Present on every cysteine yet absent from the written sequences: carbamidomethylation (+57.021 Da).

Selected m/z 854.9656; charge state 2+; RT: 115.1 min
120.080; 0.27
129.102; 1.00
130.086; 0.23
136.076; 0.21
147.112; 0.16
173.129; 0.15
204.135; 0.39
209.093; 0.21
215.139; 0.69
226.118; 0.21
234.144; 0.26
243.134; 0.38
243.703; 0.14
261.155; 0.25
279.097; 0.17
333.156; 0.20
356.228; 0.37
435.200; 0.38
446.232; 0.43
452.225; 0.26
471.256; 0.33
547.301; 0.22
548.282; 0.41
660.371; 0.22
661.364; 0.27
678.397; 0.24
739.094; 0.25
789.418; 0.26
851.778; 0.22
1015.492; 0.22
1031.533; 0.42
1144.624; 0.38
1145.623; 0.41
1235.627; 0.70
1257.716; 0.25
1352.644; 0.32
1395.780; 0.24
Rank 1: QSVHLLIETLENQGK (near certain, 99%)
Mods: none | Calculated monoisotopic mass: 1707.9155 Da | Bonds covered: 7 of 14 | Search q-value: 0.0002 | Source protein: Phosphoheptose isomerase (gmhA, O25528) | Neutral mass: 1707.917 Da | Order not fixed by the main ion series: Q1-H4, I7-E8, T9-E11, N12-Q13
Annotated peaks: y(1)-H2O+ 129.102 | y(4)+ 446.232 | y(9)+ 1031.533 | y(10)+ M+1 1145.623 | b(5)-NH3+ 548.282 | y(2)+ 204.135 | y(10)+ 1144.624 | b(4)-NH3+ 435.200 | b(6)-NH3+ 661.364 | b(4)+ 452.225 | y(7)+ 789.418 | y(11)+ 1257.716 | b(6)+ 678.397 | y(1)-NH3+ 130.086 | b(6)-H2O+ 660.371 | b(5)-H2O+ 547.301 | y(1)+ 147.112

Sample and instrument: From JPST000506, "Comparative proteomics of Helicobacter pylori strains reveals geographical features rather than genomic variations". The sample: organism: Helicobacter pylori. The proteins underwent trypsin digestion.